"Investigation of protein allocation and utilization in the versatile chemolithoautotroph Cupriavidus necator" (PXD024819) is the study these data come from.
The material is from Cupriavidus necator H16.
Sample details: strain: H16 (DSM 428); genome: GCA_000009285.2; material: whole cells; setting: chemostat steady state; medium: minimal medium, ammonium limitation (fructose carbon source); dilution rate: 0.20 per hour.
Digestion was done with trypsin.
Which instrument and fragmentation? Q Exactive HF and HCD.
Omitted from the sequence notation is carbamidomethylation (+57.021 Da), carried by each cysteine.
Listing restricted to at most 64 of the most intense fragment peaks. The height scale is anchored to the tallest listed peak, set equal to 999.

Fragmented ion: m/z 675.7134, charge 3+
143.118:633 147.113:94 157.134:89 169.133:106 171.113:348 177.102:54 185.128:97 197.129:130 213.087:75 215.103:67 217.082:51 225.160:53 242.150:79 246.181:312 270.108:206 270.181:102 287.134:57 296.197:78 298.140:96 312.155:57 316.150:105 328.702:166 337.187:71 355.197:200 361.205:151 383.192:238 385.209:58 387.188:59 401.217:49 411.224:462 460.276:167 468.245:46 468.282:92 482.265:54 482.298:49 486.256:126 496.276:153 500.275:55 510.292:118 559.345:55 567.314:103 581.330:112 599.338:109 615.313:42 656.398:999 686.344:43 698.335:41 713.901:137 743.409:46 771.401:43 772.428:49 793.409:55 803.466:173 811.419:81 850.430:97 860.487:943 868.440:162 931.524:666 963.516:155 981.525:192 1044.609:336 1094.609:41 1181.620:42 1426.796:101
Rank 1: GIVDTLPN[Deamidated]GILAGFPVVDVK - high
Molecular formula: C94H153N21O28
Mass error: -0.5 ppm
Matched intensity: 89%
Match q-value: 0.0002
Taxon: Cupriavidus necator
Order not shown by the fragments: G1-I2, P7-N8
Peak identities: a2 143.118, y1 147.113, internal LA-CO 157.134, internal PV-CO 169.133, b2 171.113, internal LA 185.128, internal PV 197.129, internal PN[Deamidated] 213.087, internal VD 215.103, internal DT 217.082, internal LAG 242.150, y2 246.181, internal PN[Deamidated]G 270.108, b3 270.181, internal PVV 296.197, internal VDT-H2O 298.140, internal VDT 316.150, y6^2 328.702, y3 361.205, internal LPN[Deamidated]G 383.192, b4 385.209, internal GFPV 401.217, internal PVVD 411.224, y4 460.276, b5-H2O 468.245, b5 486.256, internal PN[Deamidated]GIL 496.276, internal PVVDV 510.292, y5 559.345, internal PN[Deamidated]GILA 567.314, b6-H2O 581.330, b6 599.338, y6 656.398, y14^2 713.901, b8-H2O 793.409, y7 803.466, b8 811.419, b9-H2O 850.430, y8 860.487, b9 868.440, y9 931.524, b10-H2O 963.516, b10 981.525, y10 1044.609, b11 1094.609, y14 1426.796